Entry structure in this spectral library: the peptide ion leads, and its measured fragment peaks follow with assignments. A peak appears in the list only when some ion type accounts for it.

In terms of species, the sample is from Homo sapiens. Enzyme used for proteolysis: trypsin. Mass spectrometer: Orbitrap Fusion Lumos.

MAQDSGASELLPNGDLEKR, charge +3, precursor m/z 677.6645
	928.485/1000 <y8>
	464.746/198 <y8++>
	1041.568/133 <y9>
	850.926/113 <y16++>
	175.090/84 <a2>
	793.415/76 <y15++>
	877.336/73 <b9>
	831.433/67 <y7>
	950.472/61 <y18++>
	906.447/56 <y17-NH3++>
	717.392/53 <y6>
	914.956/50 <y17++>
	303.214/44 <y2>
	1154.653/44 <y10>
	545.342/42 <y4>
	911.462/39 <y8-NH3>
	990.418/38 <b10>
	203.085/37 <b2>
	521.290/34 <y9++>
	175.119/33 <y1>
	330.166/33 <int. SEL>
	456.235/32 <y8-NH3++>
	331.143/31 <b3>
	749.898/29 <y14++>
	1370.729/28 <y12>
	685.867/28 <y12++>
	200.102/24 <int. AQ>
	972.411/23 <b10-H2O>
	217.082/22 <int. SE>
	910.471/20 <y8-H2O>
	244.092/18 <int. QD>
	626.277/18 <int. PNGDLE>
	455.740/17 <y8-H2O++>
	315.130/15 <int. AQD>
	1283.703/15 <y11>
	661.268/14 <b7>
	642.352/14 <y11++>
	212.103/14 <int. PN>
	841.918/14 <y16-H2O++>
Estimated confidence: 99%

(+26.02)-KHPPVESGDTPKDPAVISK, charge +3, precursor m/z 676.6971
	868.958/1000 <y17++>
	292.176/284 <b2>
	614.387/219 <y6>
	155.118/133 <b1>
	234.145/129 <y2>
	860.453/113 <y17-NH3++>
	275.149/107 <b2-NH3>
	820.934/107 <y16++ isotope>
	820.434/97 <y16++>
	347.228/82 <y3>
	937.483/58 <y18++>
	625.325/57 <y18+++>
	528.307/57 <y10++>
	129.102/48 <y1-H2O>
	954.564/47 <y9>
	670.692/47 <precursor-H2O+++>
	859.957/42 <y17-H2O++>
	478.289/39 <y9++ isotope>
	729.417/38 <y7>
	841.423/37 <b16++>
	110.071/36 <immonium H>
	477.786/36 <y9++>
	127.123/34 <a1>
	586.289/34 <b11++>
Estimated confidence: 85%

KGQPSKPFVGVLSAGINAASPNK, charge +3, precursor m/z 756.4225
	1029.533/1000 <y11>
	871.464/690 <y9>
	942.501/495 <y10>
	1142.618/466 <y12>
	358.208/350 <y3>
	701.358/328 <y7>
	314.182/286 <b3>
	563.325/225 <b11++>
	445.240/217 <y4>
	1298.706/196 <y14>
	129.102/177 <y1-H2O>
	626.363/140 <b6>
	1125.642/135 <b11>
	814.441/114 <y8>
	619.867/105 <b12++>
	297.156/103 <b3-NH3>
	969.554/102 <b9>
	587.315/98 <y6>
	500.290/95 <int. PFVGV>
	516.278/94 <y5>
	978.045/89 <y20++ isotope>
	245.129/89 <int. PF>
	656.377/85 <int. PSKPFV>
	727.411/78 <b15++>
	313.187/75 <int. PSK>
	1026.577/70 <b10>
	217.133/66 <int. PF-CO>
	750.753/65 <precursor-NH3+++>
	261.155/63 <y2>
	344.196/63 <int. PFV>
	513.792/63 <b10++>
	977.549/61 <y20++>
	654.377/61 <b13-H2O++>
	1011.522/61 <y11-H2O>
	870.484/61 <b8>
	1641.895/56 <y17>
	498.268/56 <b5>
	698.900/55 <b14++>
	663.385/55 <b13++>
	1012.499/54 <y11-NH3>
	1397.781/53 <y15>
	955.534/52 <b20++>
	485.280/51 <b9++>
	1241.678/46 <y13>
	341.181/45 <y3-NH3>
	427.230/45 <y4-H2O>
	876.493/44 <b18++>
	340.198/43 <y3-H2O>
Estimated confidence: 99%